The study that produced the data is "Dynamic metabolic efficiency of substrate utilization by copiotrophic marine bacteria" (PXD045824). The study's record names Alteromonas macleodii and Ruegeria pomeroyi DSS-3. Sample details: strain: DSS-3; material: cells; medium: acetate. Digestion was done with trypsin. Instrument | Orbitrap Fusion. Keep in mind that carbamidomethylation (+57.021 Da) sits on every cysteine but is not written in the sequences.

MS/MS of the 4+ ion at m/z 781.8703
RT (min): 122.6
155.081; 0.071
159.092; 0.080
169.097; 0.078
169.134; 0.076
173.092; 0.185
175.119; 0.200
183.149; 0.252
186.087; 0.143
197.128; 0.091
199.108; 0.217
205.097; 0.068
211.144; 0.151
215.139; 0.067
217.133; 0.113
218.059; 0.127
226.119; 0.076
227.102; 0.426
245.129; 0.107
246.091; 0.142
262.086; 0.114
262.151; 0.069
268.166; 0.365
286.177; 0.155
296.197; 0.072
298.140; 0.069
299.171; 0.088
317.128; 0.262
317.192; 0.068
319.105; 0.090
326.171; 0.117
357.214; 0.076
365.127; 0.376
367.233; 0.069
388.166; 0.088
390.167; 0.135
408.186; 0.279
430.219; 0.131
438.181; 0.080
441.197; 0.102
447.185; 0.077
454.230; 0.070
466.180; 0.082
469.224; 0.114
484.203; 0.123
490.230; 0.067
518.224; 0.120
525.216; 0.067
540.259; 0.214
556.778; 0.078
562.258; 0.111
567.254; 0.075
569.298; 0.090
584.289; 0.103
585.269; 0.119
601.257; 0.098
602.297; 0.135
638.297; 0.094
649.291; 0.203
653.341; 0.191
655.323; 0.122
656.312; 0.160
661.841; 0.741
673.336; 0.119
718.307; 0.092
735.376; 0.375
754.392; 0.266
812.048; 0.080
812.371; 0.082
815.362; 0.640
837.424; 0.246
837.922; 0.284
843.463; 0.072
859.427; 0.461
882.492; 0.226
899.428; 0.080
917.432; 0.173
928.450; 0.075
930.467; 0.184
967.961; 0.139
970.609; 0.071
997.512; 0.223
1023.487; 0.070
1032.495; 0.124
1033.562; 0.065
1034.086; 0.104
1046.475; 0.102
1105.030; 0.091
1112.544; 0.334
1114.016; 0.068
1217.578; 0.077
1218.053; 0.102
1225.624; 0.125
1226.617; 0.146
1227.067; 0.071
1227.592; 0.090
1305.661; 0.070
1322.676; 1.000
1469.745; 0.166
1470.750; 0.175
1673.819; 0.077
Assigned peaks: b2-H2O 155.081, internal AP 169.097, b2 173.092, y1 175.119, internal PI-CO 183.149, internal AN 186.087, internal TI-H2O 197.128, internal PE-CO 199.108, internal GF 205.097, internal PI 211.144, internal TI 215.139, internal FP-CO 217.133, internal CG 218.059, internal PE 227.102, internal FP 245.129, internal NM 246.091, internal TC 262.086, b3-H2O 268.166, b3 286.177, internal APE 298.140, internal IAN 299.171, internal ANM 317.128, internal TCG 319.105, internal PID 326.171, b4 357.214, internal CGF 365.127, internal ANMA 388.166, internal PEY 390.167, internal PIDD 441.197, internal PEYG 447.185, b5-NH3 454.230, y3 469.224, internal PEYGA 518.224, y4 540.259, y9++ 556.778, b6-H2O 584.289, b6-NH3 585.269, b6 602.297, y5 653.341, b7-H2O 655.323, b7-NH3 656.312, y11++ 661.841, b7 673.336, y12++ 735.376, y6 754.392, y14++ 837.424, y14++ isotope 837.922, y7 882.492, b9 899.428, y15++ 917.432, y16++ 967.961, y8 997.512, y18-NH3++ 1023.487, y9 1112.544, y21-NH3++ 1218.053, y10 1225.624, y10 isotope 1226.617, y11-NH3 1305.661, y11 1322.676, y12 1469.745, y12 isotope 1470.750, y14 1673.819
Interpretation: ATIANMAPEYGATCGFFPIDDKTLAYMR - secure
PTMs: only the fixed ones | Molecular formula: C139H210N34O42S3 | Calculated mass: 3123.4504 Da | Mass error: +0.5 ppm | Backbone bonds with an ion: 20 of 27 | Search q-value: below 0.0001 | Protein: Aconitate hydratase (acnA, Q5LR20) | Location: 308-335 | Observed mass: 3123.452 Da | Residues the ladder does not order: A1-T2, N5-M6, P8-E9, Y10-A12, G15-F16, Y26-M27